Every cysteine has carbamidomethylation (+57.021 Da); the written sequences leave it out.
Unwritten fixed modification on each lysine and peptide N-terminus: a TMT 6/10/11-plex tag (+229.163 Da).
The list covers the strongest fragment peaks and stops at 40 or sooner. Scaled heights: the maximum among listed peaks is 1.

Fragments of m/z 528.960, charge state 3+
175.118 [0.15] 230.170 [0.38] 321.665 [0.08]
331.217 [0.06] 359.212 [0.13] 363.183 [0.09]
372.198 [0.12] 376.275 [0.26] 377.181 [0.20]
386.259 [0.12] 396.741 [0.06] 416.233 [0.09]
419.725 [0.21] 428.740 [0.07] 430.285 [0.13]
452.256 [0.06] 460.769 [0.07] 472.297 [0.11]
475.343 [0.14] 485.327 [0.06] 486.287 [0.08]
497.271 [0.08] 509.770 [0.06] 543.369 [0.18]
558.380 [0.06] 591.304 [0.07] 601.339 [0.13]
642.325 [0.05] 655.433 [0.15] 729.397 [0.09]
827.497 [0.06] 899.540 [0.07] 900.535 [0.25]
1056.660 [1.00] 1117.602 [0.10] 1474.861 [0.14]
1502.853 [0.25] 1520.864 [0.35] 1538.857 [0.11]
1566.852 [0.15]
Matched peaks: -
Sequences that fit: unknown
Observed mass: 1583.858 Da

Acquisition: The proteins were cleaved with trypsin. The data come from Orbitrap Fusion Lumos.